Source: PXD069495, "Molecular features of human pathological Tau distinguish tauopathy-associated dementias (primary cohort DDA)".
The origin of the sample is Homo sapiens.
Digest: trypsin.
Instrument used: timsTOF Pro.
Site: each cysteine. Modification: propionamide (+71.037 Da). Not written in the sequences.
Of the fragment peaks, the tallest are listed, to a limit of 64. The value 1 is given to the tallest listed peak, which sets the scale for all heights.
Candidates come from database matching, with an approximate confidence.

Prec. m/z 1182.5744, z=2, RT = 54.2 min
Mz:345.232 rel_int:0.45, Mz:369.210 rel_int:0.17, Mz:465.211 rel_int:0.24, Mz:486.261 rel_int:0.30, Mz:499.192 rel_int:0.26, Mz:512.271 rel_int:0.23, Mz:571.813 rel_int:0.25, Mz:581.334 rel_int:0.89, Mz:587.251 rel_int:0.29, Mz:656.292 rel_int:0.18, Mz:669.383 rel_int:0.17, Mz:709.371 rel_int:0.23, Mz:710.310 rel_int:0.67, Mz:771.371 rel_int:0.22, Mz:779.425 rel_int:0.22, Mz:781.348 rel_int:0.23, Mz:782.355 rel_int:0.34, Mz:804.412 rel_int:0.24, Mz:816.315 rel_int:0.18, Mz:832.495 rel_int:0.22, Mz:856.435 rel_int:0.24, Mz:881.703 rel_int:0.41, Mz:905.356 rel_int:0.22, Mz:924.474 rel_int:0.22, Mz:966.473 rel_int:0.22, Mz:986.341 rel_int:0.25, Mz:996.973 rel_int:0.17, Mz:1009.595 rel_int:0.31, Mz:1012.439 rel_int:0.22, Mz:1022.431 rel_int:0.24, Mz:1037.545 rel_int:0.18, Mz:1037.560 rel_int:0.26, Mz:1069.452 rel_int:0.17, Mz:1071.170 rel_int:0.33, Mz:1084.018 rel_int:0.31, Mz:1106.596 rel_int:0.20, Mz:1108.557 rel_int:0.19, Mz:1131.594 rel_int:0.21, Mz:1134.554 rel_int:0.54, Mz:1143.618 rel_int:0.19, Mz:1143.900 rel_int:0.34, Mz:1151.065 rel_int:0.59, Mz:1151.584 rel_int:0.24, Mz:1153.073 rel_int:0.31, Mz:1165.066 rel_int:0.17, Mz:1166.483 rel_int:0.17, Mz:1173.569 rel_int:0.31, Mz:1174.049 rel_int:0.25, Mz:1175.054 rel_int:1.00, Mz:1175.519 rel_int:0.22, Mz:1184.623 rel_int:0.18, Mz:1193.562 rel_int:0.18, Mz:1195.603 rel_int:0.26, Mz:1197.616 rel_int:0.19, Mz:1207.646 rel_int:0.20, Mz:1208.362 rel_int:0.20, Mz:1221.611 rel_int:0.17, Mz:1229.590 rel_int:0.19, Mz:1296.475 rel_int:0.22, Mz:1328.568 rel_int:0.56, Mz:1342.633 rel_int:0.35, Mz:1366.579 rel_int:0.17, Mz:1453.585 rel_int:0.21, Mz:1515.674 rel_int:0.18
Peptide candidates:
1) IPAADLSQQISTAGTEASGTGNM[+15.9949]K, probability 75%
Neutral mass: 2363.134 Da
Peak annotations: y4 465.211, y7 710.310, y8 781.348, b9 924.474, b10 1037.560, precursor-H2O 2+ 1173.569, precursor-NH3 2+ 1174.049